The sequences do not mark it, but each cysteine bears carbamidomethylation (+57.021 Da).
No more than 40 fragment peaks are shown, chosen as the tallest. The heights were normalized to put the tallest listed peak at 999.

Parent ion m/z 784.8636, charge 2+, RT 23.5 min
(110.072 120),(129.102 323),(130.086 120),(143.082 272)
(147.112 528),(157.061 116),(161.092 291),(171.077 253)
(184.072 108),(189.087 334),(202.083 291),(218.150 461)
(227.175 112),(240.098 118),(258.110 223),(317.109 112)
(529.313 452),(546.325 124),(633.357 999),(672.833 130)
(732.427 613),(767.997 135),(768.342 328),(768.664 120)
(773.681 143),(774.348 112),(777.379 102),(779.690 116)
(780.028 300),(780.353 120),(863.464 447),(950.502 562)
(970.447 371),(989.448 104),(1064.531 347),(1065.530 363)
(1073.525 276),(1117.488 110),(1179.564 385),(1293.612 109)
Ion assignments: 147.11: y1 +K | 218.15: y2 +A | 546.33: y5 +NTL | 633.36: y6 +S | 732.43: y7 +V | 863.46: y8 +M | 950.50: y9 +S | 1065.53: y10 +N[Deamidated] | 1179.56: y11 +N | 1293.61: y12 +N | 189.09: b2 +TS | 129.10: y1-H2O | 130.09: y1-NH3 | 171.08: b2-H2O | 258.11: b3-H2O | 161.09: a2 | 184.07: int SN-H2O | 202.08: int SN | 317.11: int NN[Deamidated]S
Possible peptides:
  TSSNNN[Deamidated]SMVSNTLAK (prob. 50%)
  TSSNN[Deamidated]NSMVSNTLAK (prob. 45%)
Organism: Homo sapiens

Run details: The sample is from Homo sapiens. Conditions of this sample: method: Q Exactive, LC-MS/MS. The digest was prepared with trypsin. Fragmentation used: HCD.